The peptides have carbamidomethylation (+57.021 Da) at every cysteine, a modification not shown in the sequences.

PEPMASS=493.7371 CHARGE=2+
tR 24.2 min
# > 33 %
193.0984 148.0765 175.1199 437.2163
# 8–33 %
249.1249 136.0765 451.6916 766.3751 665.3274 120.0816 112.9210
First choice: GTYDLDFR
Estimated confidence: 85%
Modifications: none
Matched intensity: 35%
Bond coverage: 3 of 7
Protein: RNA-binding protein 6 (RBM6, P78332)
Order not fixed by the main ion series: G1-Y3, D4-L5, D6-F7
Peak assignments: 175.1199 y1 | 437.2163 y3 | 136.0765 immonium Y | 665.3274 y5 | 120.0816 immonium F

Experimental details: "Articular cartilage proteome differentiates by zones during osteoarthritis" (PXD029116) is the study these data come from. Sample: Homo sapiens. Conditions of this sample: material: articular cartilage; extract: superficial zone. Digested with trypsin. Source instrument: Q Exactive.